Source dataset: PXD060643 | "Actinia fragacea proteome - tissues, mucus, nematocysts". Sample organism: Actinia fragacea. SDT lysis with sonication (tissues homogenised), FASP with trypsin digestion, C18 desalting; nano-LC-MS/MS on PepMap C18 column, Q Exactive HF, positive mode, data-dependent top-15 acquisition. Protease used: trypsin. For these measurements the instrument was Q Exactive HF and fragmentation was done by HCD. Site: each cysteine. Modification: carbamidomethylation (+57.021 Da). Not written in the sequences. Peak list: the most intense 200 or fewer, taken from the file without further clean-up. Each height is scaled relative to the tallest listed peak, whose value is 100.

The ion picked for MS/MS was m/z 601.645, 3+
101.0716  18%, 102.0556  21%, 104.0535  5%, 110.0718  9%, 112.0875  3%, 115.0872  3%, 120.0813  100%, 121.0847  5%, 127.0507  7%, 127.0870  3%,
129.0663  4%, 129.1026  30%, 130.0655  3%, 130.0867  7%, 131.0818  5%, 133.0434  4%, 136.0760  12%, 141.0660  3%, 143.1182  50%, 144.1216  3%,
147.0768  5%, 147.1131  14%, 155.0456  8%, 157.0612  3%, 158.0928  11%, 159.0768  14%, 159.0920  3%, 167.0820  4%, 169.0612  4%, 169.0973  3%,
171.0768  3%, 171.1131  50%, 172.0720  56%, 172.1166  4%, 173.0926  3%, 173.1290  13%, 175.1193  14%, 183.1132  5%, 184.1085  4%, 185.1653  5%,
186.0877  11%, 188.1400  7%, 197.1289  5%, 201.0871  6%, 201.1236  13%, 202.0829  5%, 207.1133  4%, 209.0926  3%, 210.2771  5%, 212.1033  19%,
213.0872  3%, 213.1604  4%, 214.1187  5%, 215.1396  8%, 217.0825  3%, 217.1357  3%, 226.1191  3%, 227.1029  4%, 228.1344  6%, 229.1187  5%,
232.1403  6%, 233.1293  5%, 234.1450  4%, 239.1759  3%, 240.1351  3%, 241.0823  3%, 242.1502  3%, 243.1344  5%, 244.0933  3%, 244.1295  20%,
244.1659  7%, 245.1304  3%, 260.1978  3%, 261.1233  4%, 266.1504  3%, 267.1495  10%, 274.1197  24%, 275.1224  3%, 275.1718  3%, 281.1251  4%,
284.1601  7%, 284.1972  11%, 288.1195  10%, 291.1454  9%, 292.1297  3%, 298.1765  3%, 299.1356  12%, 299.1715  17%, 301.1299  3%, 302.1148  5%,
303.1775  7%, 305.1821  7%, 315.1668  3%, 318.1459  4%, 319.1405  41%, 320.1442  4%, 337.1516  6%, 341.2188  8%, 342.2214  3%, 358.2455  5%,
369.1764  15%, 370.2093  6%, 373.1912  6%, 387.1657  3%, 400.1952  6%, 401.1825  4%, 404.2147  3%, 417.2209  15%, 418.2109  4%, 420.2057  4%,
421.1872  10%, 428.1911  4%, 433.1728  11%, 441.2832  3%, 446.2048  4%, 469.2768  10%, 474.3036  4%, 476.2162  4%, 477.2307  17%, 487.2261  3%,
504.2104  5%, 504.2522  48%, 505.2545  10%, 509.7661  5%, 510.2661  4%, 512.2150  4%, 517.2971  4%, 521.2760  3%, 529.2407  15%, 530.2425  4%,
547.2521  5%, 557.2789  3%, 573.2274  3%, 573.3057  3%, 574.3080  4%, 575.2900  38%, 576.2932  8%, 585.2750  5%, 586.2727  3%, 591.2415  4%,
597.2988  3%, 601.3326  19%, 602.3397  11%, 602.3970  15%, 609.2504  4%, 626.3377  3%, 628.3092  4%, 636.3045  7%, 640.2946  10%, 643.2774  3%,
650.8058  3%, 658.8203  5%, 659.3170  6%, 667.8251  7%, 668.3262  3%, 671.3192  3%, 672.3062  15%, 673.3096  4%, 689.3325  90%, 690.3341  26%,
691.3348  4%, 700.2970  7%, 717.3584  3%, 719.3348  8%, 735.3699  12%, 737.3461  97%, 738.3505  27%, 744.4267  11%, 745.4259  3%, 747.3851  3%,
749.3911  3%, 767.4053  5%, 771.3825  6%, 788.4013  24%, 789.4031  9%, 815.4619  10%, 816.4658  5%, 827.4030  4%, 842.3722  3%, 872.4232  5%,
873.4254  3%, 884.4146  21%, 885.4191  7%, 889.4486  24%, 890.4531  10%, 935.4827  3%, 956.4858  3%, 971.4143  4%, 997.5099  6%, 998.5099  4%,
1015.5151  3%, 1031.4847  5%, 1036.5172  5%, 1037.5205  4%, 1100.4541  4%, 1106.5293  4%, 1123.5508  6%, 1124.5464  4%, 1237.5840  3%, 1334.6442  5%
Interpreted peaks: 175.1193 [y1], 232.1403 [y2], 303.1775 [y3], 417.2209 [y4], 504.2522 [y5], 575.2900 [y6], 689.3325 [y7], 788.4013 [y8], 889.4486 [y9], 1036.5172 [y10], 1123.5508 [y11], 1237.5840 [y12], 1334.6442 [y13], 667.8251 [y13++], 171.1131 [b2], 284.1972 [b3], 341.2188 [b4], 469.2768 [b5], 767.4053 [b8], 1015.5151 [b10], 158.0928 [y1-NH3], 400.1952 [y4-NH3], 487.2261 [y5-NH3], 557.2789 [y6-H2O], 671.3192 [y7-H2O], 672.3062 [y7-NH3], 872.4232 [y9-NH3], 1106.5293 [y11-NH3], 658.8203 [y13-H2O++], 659.3170 [y13-NH3++], 749.3911 [b8-H2O], 997.5099 [b10-H2O], 143.1182 [a2], 441.2832 [a5], 129.0663 [int(AG)], 131.0818 [int(AS-CO)], 141.0660 [int(AS-H2O)], 159.0768 [int(AS)], 173.1290 [int(TV-CO)], 183.1132 [int(TV-H2O)], 184.1085 [int(PN-CO)], 185.1653 [int(VL-CO)], 186.0877 [int(GQ)], 201.1236 [int(TV)], 202.0829 [int(NS)], 212.1033 [int(PN)], 213.1604 [int(VL)], 214.1187 [int(VN)], 226.1191 [int(QP)], 281.1251 [int(PNS-H2O)], 299.1356 [int(PNS)], 299.1715 [int(LGQ)], 315.1668 [int(TVN)], 387.1657 [int(NASN)], 446.2048 [int(PNSF)], 547.2521 [int(PNSFT)], 101.0716 [Imm-Q], 112.0875 [Imm-R-NH3], 120.0813 [Imm-F], 121.0847 [Imm-F isotope], 144.1216 [a2 isotope], 172.1166 [b2 isotope], 342.2214 [b4 isotope], 505.2545 [y5 isotope], 576.2932 [y6 isotope], 668.3262 [y13++ isotope], 673.3096 [y7-NH3 isotope], 690.3341 [y7 isotope], 691.3348 [y7 2nd isotope], 789.4031 [y8 isotope], 873.4254 [y9-NH3 isotope], 890.4531 [y9 isotope], 998.5099 [b10-H2O isotope], 1037.5205 [y10 isotope], 1124.5464 [y11 isotope]
Best hit: AVLGQPNSFTVNASNAGR (prob. 99%)
Mods: none
Theoretical neutral mass: 1801.9071 Da
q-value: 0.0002
From protein: Filamin-A-like (LOC116305872, A0A6P8IWE9)
Observed mass: 1801.913 Da